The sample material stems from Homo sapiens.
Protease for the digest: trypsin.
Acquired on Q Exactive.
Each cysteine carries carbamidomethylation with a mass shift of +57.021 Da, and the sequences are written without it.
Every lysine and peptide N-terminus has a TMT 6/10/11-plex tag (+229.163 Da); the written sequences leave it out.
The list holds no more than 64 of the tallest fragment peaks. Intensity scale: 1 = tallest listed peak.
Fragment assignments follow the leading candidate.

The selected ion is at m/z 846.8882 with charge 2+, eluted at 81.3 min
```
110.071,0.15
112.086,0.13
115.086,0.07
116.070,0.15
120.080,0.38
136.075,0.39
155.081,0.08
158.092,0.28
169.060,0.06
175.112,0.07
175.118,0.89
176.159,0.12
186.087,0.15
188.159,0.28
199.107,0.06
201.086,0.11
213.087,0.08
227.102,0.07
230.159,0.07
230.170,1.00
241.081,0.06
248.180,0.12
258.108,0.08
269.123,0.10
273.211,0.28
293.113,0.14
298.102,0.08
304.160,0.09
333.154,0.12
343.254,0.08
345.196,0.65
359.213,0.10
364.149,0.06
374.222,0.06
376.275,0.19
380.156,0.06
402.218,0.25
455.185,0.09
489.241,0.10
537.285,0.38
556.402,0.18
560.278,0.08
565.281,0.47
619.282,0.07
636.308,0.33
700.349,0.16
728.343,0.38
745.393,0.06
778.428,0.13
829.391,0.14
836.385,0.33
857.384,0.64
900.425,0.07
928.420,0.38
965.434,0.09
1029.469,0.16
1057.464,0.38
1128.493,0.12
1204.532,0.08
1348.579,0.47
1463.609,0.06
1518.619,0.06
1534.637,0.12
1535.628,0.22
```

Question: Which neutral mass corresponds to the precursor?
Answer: 1691.762 Da, i.e. (m/z − 1.00728) × 2.

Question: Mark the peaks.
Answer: y(1) at 175.118, y(2) at 304.160, y(4) at 489.241, y(5) at 636.308, y(7) at 836.385, y(8) at 965.434, y(9) at 1128.493, y(11) at 1348.579, b(1) at 345.196, b(2) at 402.218, b(3) at 565.281, b(4) at 728.343, b(5) at 857.384, b(6) at 928.420, b(7) at 1057.464, b(8) at 1204.532, y(1)-17 at 158.092, y(5)-17 at 619.282, a(2) at 374.222, a(3) at 537.285, a(4) at 700.349, a(5) at 829.391, a(6) at 900.425, a(7) at 1029.469, GQ internal at 186.087, EA internal at 201.086, QE internal at 258.108, YE internal at 293.113, FGQ internal at 333.154, YEA internal at 364.149, imm(R-17) at 112.086, imm(F) at 120.080, imm(Y) at 136.075, whole tag at 230.170

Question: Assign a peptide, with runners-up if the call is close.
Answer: DGYYEAEFGQER
Confidence: secure

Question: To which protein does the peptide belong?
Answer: Proto-oncogene c-Rel (REL, Q04864), residues 86 to 97.

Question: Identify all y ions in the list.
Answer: y1, y2, y4, y5, y7, y8, y9 and y11.

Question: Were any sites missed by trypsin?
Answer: No site was missed.

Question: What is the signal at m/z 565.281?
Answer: m/z 565.281 is assigned as b(3), that is, the first 3 residues (DGY), charge 1+.